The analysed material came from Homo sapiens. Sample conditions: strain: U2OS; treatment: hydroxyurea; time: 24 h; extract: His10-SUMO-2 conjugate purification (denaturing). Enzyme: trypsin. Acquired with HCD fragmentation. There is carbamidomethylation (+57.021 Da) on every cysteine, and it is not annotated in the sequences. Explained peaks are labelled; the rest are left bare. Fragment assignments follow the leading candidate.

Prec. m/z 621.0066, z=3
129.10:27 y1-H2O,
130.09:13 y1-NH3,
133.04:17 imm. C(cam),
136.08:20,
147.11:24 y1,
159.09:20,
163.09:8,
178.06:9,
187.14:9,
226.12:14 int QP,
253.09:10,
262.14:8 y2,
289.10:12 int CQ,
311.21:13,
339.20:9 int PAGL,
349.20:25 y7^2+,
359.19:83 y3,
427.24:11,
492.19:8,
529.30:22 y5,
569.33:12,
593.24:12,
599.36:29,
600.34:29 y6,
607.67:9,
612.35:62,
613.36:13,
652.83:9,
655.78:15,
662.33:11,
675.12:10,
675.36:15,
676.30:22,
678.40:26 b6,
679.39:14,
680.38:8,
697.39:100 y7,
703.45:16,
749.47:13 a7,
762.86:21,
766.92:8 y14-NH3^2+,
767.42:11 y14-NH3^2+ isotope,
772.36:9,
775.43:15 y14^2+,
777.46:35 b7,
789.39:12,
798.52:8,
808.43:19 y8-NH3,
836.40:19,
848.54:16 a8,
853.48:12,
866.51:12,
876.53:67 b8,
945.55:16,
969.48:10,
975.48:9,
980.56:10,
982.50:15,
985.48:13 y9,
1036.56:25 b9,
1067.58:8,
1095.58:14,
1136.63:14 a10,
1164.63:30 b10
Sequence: (-17.03)-QSLPLRVVCQPAGLPDK (secure)
Mods: cyclisation to pyroglutamate on the N-terminus
Calculated monoisotopic mass: 1859.9928 Da
Precursor mass error: +2.8 ppm
Bonds covered: 11 of 16
Source protein: Ubiquitin carboxyl-terminal hydrolase 34 (USP34, Q70CQ2)
Organism: Homo sapiens
Precursor neutral mass: 1859.998 Da
Order taken from the database: Q1-L3, P4-R6, G13-L14